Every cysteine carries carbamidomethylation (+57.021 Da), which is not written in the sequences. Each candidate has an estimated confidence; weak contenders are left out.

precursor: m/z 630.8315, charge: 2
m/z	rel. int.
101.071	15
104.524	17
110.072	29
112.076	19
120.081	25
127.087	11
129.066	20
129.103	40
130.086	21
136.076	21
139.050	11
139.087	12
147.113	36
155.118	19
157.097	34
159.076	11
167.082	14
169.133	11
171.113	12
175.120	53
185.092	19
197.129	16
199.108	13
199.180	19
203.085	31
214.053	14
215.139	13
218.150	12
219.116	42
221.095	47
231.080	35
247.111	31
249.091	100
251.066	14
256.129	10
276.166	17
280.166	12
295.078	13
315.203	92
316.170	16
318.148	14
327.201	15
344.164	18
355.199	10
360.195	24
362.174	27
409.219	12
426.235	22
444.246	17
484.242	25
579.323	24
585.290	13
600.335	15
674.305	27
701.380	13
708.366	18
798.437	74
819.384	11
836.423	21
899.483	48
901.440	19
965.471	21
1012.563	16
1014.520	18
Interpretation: M[+15.9949]TITPTGVEPAK
Confidence in the match: very strong
Mods: oxidation on M1; Molecular formula: C54H93N13O19S; Calculated monoisotopic mass: 1259.6431 Da; Intensity explained: 46%; Source protein: Peptidase, S41 family (L490_0031, A0ABR4R8C3)
Peaks accounted for: 147.113 -> y1, 218.150 -> y2, 315.203 -> y3, 444.246 -> y4, 600.335 -> y6, 701.380 -> y7, 798.437 -> y8, 899.483 -> y9, 1012.563 -> y10, 249.091 -> b2, 362.174 -> b3, 129.103 -> y1-H2O, 130.086 -> y1-NH3, 426.235 -> y4-H2O, 185.092 -> b2-CH4SO, 231.080 -> b2-H2O, 344.164 -> b3-H2O, 221.095 -> a2, 256.129 -> int. PTG, 355.199 -> int. PTGV, 484.242 -> int. PTGVE

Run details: The material is from Bordetella bronchiseptica. The sample: material: cells; medium: Stainer-Scholte medium. Digestion was done with trypsin. The spectra were recorded on Q Exactive.